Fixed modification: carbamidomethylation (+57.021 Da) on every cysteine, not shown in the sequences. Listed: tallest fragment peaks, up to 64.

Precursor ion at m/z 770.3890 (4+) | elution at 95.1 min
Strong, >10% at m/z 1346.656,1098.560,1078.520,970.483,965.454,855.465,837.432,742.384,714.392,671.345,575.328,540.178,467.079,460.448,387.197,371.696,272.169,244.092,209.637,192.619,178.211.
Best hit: RAEISNAIDQYVTGTIGEDEDLIK(gg)WK
Chance of being right: 90%
Modified residues: a diglycine remnant of ubiquitin on K24 | Elemental formula: C134H212N36O47 | Theoretical neutral mass: 3077.5306 Da | Share of listed intensity explained: 57% | Cleavages seen: 7 of 25 | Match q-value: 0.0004 | Protein's organism: Homo sapiens | Stretches of unproven order: R1-N6, Y11-I16, G17-I23, K24-K26
Assigned peaks:
- 742.384: b7
- 1346.656: y10
- 671.345: b6
- 371.696: b7++
- 855.465: b8
- 714.392: a7
- 1098.560: b10
- 575.328: y3
- 970.483: b9
- 244.092: int DQ

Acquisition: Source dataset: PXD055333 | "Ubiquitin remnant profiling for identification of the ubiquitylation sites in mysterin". Species: Homo sapiens. Recorded for this sample: strain: HEK293T; material: cells; genotype: mysterin RZ finger mutant (H4509A) overexpression; extract: K-ε-GG ubiquitin remnant peptide enrichment. Proteolytic enzyme: trypsin. Tandem mass spectra were obtained on Orbitrap Fusion Lumos by means of HCD fragmentation.